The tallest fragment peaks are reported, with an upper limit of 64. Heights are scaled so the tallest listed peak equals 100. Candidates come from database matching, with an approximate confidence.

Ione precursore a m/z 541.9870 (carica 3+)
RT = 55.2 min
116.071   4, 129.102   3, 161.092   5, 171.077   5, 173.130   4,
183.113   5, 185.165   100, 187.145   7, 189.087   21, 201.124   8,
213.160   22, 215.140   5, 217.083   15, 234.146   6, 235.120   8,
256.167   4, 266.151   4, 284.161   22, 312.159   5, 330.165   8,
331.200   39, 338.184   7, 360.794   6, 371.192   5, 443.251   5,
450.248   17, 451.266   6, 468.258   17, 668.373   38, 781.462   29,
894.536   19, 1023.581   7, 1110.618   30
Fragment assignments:
234.15 → y2
331.20 → y3
468.26 → y4
668.37 → y6
781.46 → y7
894.54 → y8
1023.58 → y9
1110.62 → y10
213.16 → b2
129.10 → y1-18
450.25 → y4-18
185.17 → a2
161.09 → ST-28 internal
171.08 → ST-18 internal
173.13 → IS-28 internal
183.11 → IS-18 internal
187.15 → TI-28 internal
189.09 → ST internal
201.12 → IS internal
215.14 → TI internal
217.08 → SE internal
235.12 → HP internal
330.17 → ISE internal
338.18 → SIH internal
443.25 → ISEL internal
451.27 → LSIH internal
What it could be: {"VISTISELLSIHPSK": "99%"}
Modified residues: none; Monoisotopic mass: 1622.9243 Da; Mass error: +9.1 ppm; Cleavages seen: 9 of 14; Precursor neutral mass: 1622.939 Da; Order not shown by the fragments: V1-I2, S3-I5, S10-I11, S14-K15

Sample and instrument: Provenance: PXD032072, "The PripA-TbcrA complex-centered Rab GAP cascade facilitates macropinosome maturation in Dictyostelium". Species of origin: Dictyostelium discoideum. Protein digestion was performed with trypsin. Fragmentation: HCD; instrument: Q Exactive.